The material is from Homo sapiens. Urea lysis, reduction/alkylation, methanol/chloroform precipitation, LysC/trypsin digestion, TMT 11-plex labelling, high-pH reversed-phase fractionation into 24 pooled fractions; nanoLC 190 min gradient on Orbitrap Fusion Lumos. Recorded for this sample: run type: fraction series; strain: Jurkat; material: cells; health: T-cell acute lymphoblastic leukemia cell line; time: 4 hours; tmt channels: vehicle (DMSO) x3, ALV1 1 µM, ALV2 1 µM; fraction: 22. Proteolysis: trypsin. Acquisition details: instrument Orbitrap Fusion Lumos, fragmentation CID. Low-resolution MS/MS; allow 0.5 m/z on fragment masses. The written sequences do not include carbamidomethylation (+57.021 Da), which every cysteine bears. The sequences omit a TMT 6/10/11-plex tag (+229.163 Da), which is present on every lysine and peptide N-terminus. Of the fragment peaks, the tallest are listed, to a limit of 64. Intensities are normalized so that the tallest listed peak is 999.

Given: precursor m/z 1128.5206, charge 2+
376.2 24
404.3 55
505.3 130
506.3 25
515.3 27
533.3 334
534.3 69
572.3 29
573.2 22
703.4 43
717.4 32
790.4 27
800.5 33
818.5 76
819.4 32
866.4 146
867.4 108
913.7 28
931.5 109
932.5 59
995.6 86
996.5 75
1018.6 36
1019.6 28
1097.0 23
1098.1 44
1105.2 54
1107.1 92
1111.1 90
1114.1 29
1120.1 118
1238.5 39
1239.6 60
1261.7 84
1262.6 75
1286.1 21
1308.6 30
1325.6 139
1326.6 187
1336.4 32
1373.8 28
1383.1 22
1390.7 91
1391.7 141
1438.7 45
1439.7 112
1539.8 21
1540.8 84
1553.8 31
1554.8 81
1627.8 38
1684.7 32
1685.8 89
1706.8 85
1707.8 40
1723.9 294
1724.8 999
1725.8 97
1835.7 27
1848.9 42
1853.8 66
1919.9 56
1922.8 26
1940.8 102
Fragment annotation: a2 at 376.2; b2 at 404.3; a3 at 505.3; b3-H2O at 515.3; b3 at 533.3; b3 M+1 at 534.3; y4 at 572.3; y5 at 703.4; b5 at 717.4; a6 at 790.4; b6-H2O at 800.5; b6 at 818.5; b6 M+1 at 819.4; y6 at 866.4; b7-H2O at 913.7; b7 at 931.5; b7 M+1 at 932.5; y7 at 995.6; b8 at 1018.6; b8 M+1 at 1019.6; y9 at 1238.5; b10 at 1261.7; b10 M+1 at 1262.6; y10-NH3 at 1308.6; y10 at 1325.6; b11-NH3 at 1373.8; b11 at 1390.7; y11 at 1438.7; y12 at 1539.8; b12 at 1553.8; b13 at 1684.7; y14-NH3 at 1706.8; y14-NH3 M+1 at 1707.8; y14 at 1723.9; y15-NH3 at 1835.7; y16-NH3 at 1922.8
First choice: SSEPSTLSNEEYMYAYR (almost certain, 99%)
Modified residues: only the fixed ones
Formula: C95[13C]4H147N22[15N]O35S
Calculated monoisotopic mass: 2255.0255 Da
Bond coverage: 10 of 16
Source protein: DNA-binding protein RFX5 (RFX5, P48382)
Taxon: Homo sapiens
Precursor neutral mass: 2255.027 Da